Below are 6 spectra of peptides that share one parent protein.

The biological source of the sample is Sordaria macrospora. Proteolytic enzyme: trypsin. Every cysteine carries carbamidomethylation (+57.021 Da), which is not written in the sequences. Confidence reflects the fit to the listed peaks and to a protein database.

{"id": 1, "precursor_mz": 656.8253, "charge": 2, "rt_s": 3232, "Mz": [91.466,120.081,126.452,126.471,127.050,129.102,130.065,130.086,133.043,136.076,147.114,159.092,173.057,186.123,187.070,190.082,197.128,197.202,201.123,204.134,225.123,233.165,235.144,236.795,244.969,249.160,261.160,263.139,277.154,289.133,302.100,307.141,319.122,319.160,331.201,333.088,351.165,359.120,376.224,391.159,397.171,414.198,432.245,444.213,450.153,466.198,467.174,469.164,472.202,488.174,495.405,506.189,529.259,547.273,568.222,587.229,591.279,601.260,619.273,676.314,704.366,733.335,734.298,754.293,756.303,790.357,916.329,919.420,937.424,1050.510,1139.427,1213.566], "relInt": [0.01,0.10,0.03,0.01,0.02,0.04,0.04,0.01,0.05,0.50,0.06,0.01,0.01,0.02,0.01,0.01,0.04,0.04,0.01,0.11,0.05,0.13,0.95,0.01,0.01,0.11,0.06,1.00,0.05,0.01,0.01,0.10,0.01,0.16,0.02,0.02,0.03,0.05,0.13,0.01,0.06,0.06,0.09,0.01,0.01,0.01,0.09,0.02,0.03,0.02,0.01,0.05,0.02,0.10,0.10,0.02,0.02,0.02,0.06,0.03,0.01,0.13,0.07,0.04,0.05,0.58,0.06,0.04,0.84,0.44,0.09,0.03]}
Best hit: VYIFGGEDIDGK (99%)
Interpreted peaks:
  263.139 b2
  235.144 a2
  937.424 y9
  790.357 y8
  136.076 imm(Y)
  1050.510 y10
  319.160 y3
  733.335 y7
  233.165 IF-CO internal
  376.224 b3
  204.134 y2
  249.160 YI-CO internal
  547.273 y5
  120.081 imm(F)
  432.245 y4
  147.114 y1
  261.160 IF internal
  359.120 GGED internal
  277.154 YI internal
  129.102 y1-H2O
  919.420 y9-H2O
  676.314 y6
  1213.566 y11
  186.123 y2-H2O
  529.259 y5-H2O
  302.100 GED internal
  391.159 FGGE internal
  187.070 GE internal
  130.086 y1-NH3
  173.057 DG internal

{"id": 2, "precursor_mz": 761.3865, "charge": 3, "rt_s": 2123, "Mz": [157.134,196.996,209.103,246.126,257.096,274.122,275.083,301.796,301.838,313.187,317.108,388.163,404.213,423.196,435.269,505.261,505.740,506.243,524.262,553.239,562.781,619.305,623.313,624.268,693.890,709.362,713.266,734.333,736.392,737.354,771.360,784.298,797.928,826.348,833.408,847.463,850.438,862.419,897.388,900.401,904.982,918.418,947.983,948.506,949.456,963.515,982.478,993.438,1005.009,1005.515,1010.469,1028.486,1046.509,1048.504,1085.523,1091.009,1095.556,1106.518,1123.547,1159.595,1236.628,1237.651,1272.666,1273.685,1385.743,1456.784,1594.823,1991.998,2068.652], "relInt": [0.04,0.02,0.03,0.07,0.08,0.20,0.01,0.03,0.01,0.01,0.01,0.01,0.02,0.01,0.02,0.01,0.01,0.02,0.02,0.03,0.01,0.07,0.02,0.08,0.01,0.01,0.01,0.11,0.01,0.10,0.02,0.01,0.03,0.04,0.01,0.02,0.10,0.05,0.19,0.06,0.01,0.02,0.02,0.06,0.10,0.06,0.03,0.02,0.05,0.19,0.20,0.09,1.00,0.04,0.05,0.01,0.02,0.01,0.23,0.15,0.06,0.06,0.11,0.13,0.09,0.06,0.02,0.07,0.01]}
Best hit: LCNSDVHAILLPSKDNTGAEK (99%)
Interpreted peaks:
  1046.509 y10
  1123.547 b10
  274.122 b2
  1010.469 b9
  897.388 b8
  1159.595 y11
  734.333 y7
  1272.666 y12
  949.456 y9
  1385.743 y13
  1028.486 y10-H2O
  1991.998 y19-NH3
  246.126 a2
  619.305 y6
  1236.628 b11
  1456.784 y14
  1005.009 y19²⁺
  862.419 y8
  826.348 b7
  982.478 a9
  209.103 HA internal
  404.213 y4
  993.438 b9-NH3
  947.983 y18²⁺
  1095.556 a10
  435.269 HAIL internal
  505.740 b9²⁺
  505.261 y5
  388.163 b3
  313.187 PSK internal
  1106.518 b10-NH3
  317.108 NSD internal
  423.196 y8-NH3²⁺

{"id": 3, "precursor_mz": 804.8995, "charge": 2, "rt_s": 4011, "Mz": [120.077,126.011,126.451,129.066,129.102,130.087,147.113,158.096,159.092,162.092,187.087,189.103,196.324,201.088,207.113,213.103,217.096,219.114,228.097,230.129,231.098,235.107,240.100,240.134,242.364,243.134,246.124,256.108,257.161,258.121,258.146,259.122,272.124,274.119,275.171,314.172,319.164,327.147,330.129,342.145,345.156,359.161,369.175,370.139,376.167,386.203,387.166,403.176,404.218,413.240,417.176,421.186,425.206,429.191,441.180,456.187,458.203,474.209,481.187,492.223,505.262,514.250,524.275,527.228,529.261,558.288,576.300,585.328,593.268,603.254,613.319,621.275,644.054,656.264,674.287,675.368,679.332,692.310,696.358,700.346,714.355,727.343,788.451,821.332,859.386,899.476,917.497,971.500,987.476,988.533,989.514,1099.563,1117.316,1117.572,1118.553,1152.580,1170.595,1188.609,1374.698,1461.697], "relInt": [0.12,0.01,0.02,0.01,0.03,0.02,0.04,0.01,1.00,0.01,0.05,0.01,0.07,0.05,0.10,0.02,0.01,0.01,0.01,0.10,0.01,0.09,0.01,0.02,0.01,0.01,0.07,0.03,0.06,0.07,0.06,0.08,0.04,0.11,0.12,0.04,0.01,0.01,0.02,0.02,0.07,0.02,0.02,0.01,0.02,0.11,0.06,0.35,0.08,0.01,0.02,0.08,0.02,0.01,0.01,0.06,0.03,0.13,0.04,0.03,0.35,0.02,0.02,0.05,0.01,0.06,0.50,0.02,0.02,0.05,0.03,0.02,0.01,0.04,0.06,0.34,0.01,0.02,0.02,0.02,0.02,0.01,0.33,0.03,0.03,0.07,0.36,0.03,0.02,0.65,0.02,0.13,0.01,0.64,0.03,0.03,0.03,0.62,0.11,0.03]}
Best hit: FSWAEAELVATEQK (99%)
Interpreted peaks:
  159.092 imm(W)
  988.533 y9
  1117.572 y10
  1188.609 y11
  576.300 y5
  917.497 y8
  505.262 y4
  403.176 b3-H2O
  675.368 y6
  788.451 y7
  1099.563 y10-H2O
  474.209 b4-H2O
  275.171 y2
  1374.698 y12
  386.203 y3-H2O
  274.119 SW internal
  207.113 a2
  235.107 b2
  421.186 b3
  404.218 y3
  345.156 SWA internal
  246.124 SW-CO internal
  899.476 y8-H2O
  257.161 y2-H2O
  387.166 WAE internal
  258.146 y2-NH3
  674.287 b6-H2O
  558.288 y5-H2O
  201.088 AE internal
  603.254 b5-H2O
  147.113 y1
  272.124 AEA internal
  314.172 AEL internal
  129.102 y1-H2O
  458.203 WAEA internal
  492.223 b4
  1170.595 y11-H2O
  971.500 y9-NH3
  256.108 SW-H2O internal
  130.087 y1-NH3
  692.310 b6
  593.268 a5
  330.129 EAE internal
  621.275 b5
  413.240 AELV internal
  679.332 y12-NH3²⁺
  243.134 EL internal
  217.096 b2-H2O
  231.098 TE internal
  327.147 SWA-H2O internal

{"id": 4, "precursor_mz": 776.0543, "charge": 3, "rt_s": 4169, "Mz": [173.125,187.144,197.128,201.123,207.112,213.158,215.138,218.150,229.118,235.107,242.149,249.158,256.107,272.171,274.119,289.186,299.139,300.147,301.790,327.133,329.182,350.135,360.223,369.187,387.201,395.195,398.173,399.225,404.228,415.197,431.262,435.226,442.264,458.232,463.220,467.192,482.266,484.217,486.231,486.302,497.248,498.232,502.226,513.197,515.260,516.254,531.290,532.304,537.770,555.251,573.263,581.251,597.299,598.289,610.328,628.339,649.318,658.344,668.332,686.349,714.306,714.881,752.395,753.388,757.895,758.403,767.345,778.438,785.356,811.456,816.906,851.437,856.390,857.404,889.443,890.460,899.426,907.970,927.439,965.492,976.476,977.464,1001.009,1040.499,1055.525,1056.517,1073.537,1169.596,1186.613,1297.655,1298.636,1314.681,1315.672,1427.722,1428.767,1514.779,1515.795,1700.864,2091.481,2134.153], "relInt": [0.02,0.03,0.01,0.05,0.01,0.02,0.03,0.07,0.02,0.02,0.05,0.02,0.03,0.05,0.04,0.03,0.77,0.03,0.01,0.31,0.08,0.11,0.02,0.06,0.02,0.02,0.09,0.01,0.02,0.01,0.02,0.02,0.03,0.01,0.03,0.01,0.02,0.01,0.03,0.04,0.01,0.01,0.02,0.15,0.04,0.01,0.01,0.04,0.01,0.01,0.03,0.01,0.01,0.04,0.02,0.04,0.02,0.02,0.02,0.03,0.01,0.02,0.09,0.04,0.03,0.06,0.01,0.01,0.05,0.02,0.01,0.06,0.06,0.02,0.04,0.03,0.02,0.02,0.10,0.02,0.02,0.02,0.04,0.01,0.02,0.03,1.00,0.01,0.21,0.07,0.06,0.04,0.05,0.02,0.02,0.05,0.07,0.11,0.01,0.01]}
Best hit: YYADIWSLQLPSHGYTAAAAK (99%)
Interpreted peaks:
  1073.537 y11
  299.139 a2
  327.133 b2
  1186.613 y12
  513.197 b4
  1700.864 y16
  350.135 YAD internal
  752.395 y8
  398.173 b3
  329.182 SLQ internal
  1297.655 y13-NH3
  218.150 y2
  1515.795 y15 iso1
  201.123 y2-NH3
  1514.779 y15
  242.149 LQ internal
  1314.681 y13
  889.443 y9
  532.304 y6
  515.260 WSLQ internal
  274.119 WS internal
  1056.517 y11-NH3
  463.220 YADI internal
  757.895 y15²⁺
  486.231 ADIW internal
  442.264 SLQL internal
  289.186 y3
  256.107 WS-H2O internal
  649.318 y13-NH3²⁺
  1055.525 y11-H2O
  431.262 y5
  976.476 y10
  229.118 DI internal
  387.201 IWS internal
  360.223 y4
  235.107 YA internal
  502.226 DIWS internal
  1169.596 y12-NH3
  207.112 YA-CO internal
  415.197 DIW internal

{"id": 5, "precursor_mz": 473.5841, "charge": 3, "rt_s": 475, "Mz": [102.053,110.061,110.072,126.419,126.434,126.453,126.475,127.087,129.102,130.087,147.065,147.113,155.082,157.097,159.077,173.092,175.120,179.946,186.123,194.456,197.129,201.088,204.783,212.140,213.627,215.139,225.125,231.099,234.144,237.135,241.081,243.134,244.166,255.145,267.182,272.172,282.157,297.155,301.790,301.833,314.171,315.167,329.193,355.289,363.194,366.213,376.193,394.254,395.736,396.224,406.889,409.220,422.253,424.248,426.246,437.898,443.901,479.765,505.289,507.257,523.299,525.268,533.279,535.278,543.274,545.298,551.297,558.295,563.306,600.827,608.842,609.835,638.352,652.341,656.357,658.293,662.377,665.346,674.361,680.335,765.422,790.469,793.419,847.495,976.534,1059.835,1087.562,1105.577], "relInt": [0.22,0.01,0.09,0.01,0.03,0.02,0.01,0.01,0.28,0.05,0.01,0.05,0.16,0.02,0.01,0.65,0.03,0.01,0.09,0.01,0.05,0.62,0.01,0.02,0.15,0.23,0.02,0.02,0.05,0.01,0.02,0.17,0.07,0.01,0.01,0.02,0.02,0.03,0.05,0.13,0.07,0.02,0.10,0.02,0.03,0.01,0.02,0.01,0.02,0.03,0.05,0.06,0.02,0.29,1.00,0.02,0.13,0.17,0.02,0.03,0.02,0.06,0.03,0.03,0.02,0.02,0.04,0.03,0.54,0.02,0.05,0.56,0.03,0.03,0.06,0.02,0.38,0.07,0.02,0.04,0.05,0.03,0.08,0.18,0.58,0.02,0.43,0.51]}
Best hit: AELEEGKVHPGPR (99%)
Interpreted peaks:
  426.246 y4
  173.092 a2
  201.088 b2
  976.534 y9
  609.835 y11²⁺
  563.306 y5
  1105.577 y10
  1087.562 y10-H2O
  662.377 y6
  424.248 y8²⁺
  215.139 EL-CO internal
  847.495 y8
  243.134 EL internal
  479.765 y9-H2O²⁺
  155.082 PG internal
  213.627 y4²⁺
  329.193 y3
  110.072 imm(H)
  186.123 GK internal
  665.346 y12-H2O²⁺
  314.171 b3
  409.220 y4-NH3
  406.889 y11³⁺
  790.469 y7
  297.155 EGK-H2O internal
  175.120 y1
  272.172 y2
  395.736 y7²⁺
  282.157 y5²⁺
  225.125 EL-H2O internal
  422.253 GKVH internal
  315.167 EGK internal
  600.827 y11-H2O²⁺
  674.361 y12²⁺
  237.135 VH internal
  127.087 PG-CO internal
  255.145 y2-NH3

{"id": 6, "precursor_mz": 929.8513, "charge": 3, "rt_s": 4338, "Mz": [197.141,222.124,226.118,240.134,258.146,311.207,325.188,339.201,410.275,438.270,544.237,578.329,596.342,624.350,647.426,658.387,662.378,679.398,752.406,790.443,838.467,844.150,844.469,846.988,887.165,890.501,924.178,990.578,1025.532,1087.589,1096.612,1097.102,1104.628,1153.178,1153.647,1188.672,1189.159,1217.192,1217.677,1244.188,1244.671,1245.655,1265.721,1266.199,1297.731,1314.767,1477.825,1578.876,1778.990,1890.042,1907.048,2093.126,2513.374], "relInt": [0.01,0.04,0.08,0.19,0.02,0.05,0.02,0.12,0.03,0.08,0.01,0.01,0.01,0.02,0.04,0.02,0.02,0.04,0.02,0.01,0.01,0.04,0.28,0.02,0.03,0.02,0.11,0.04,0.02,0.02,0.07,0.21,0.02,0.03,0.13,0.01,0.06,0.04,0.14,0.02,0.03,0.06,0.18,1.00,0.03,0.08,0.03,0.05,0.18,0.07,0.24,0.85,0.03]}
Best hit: EKPGALVWQSITYPINPLTPGPRPR (99%)
Interpreted peaks:
  2093.126 y18
  1907.048 y17
  240.134 b2-H2O
  1778.990 y16
  1265.721 y23²⁺
  339.201 b7-H2O²⁺
  924.178 p-NH3³⁺
  226.118 PGA internal
  1314.767 y12
  438.270 y8-H2O²⁺
  1096.612 y19²⁺
  1890.042 y17-NH3
  1578.876 y14
  1217.192 y22²⁺
  990.578 y9
  679.398 y6
  1477.825 y13
  1297.731 y12-NH3
  2513.374 y23-NH3
  624.350 PGALVW internal
  1087.589 y10-NH3
  662.378 y6-NH3
  258.146 b2
  1104.628 y10
  325.188 PIN internal
  596.342 b6
  578.329 b6-H2O
  1188.672 y21²⁺

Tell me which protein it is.
Uncharacterized protein (SMACR_06385, A0A8S8ZIQ0).

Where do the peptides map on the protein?
VYIFGGEDIDGK (67-78), LCNSDVHAILLPSKDNTGAEK (79-99), EKPGALVWQSITYPINPLTPGPRPR (272-296), YYADIWSLQLPSHGYTAAAAK (337-357), FSWAEAELVATEQK (374-387), AELEEGKVHPGPR (388-400).

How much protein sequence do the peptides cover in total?
Sequence coverage is 24% (106 of 446 residues).